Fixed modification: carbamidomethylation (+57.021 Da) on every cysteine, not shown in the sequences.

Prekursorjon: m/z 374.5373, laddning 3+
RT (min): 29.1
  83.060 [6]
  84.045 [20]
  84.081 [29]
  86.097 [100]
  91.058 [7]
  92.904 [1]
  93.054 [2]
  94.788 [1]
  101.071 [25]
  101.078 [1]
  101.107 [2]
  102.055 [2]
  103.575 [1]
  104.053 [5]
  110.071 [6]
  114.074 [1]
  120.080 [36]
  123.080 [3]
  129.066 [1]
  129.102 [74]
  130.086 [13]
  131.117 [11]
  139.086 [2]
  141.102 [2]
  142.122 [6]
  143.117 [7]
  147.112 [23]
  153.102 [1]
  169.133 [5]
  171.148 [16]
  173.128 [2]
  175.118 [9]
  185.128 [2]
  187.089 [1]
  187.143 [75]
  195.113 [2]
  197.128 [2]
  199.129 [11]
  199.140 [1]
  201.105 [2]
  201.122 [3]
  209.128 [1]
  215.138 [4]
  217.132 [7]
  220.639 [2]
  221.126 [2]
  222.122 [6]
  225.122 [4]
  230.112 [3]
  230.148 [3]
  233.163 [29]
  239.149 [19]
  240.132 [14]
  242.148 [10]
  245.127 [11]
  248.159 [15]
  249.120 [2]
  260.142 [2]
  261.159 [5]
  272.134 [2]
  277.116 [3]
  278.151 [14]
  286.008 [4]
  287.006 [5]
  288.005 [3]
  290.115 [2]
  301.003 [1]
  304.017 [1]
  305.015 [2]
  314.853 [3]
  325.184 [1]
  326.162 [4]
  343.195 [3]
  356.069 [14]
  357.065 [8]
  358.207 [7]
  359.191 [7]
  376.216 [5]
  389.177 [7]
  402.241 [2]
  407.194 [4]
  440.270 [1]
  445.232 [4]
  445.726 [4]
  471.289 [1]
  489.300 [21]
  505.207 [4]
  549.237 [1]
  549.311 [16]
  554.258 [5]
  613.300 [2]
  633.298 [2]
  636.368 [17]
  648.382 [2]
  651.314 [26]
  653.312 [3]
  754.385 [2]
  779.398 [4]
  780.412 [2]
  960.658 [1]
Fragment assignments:
147.112: y1 +K
278.151: y2 +M
407.194: y3 +E
554.258: y4 +F
651.314: y5 +P
326.162: y5^2
779.398: y6 +K
215.138: b2 +TL
343.195: b3 +Q
471.289: b4 +K
358.207: b6^2 +PF
129.102: y1-H2O
130.086: y1-NH3
260.142: y2-H2O
389.177: y3-H2O
633.298: y5-H2O
445.232: y7-H2O^2
445.726: y7-NH3^2
197.128: b2-H2O
325.184: b3-H2O
187.143: a2
505.207: PFEM internal
84.045: imm E-H2O
84.081: imm K-NH3
86.097: imm L/I
101.071: imm Q
101.107: imm K
102.055: imm E
104.053: imm M
120.080: imm F
Proposed peptide: TLQKPFEMK (0.99)
PTMs: none | Formula: C51H84N12O14S | Theoretical neutral mass: 1120.5951 Da | Bonds covered: 7 of 8 | Protein match: Signal transduction response regulator, receiver domain (NITMOv2_0172, A0A0K2G7M4) | Residues: 103-111 | Stretches of unproven order: T1-L2

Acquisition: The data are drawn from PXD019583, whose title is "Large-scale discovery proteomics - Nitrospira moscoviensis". The sample derives from Nitrospira moscoviensis. Sample details: run type: fraction series; strain: M-1; genome: NZ_CP011801.1; material: cells; medium: NOB mineral salts medium with nitrite; setting: membrane bioreactor, steady state; extract: soluble protein fraction, high pH reversed-phase fractionated; fraction: high pH fraction 6. The protease used was trypsin. Instrument = Q Exactive.